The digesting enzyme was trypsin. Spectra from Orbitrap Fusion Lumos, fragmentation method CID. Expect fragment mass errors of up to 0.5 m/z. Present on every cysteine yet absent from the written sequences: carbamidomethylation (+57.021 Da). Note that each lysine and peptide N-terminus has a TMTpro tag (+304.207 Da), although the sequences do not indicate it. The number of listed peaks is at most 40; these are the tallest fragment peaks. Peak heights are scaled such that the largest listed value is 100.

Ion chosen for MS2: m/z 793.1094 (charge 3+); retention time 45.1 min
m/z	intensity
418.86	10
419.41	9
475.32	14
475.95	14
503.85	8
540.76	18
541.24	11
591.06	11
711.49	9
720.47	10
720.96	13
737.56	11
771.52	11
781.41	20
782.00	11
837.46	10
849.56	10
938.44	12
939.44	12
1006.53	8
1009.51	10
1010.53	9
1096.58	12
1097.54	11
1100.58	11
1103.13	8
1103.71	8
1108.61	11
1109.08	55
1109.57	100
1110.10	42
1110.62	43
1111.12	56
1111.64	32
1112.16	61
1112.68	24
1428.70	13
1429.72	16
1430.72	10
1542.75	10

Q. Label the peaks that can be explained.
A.
837.46 y8
938.44 y9
1009.51 y10
1096.58 y11
1428.70 y15
737.56 b1
418.86 b2²⁺
475.32 b3²⁺
503.85 b4²⁺
720.47 b9²⁺
711.49 b9-H2O²⁺
1097.54 y11 M+1

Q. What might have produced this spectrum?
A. KVLGSSTSATNSTSVSSR
Certainty: firm

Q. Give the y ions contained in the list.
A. y8, y9, y10, y11 and y15.

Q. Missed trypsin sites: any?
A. n = 1; after K1.

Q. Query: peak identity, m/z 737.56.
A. Peak m/z 737.56 -> b1: the first residue (K), charge 1+.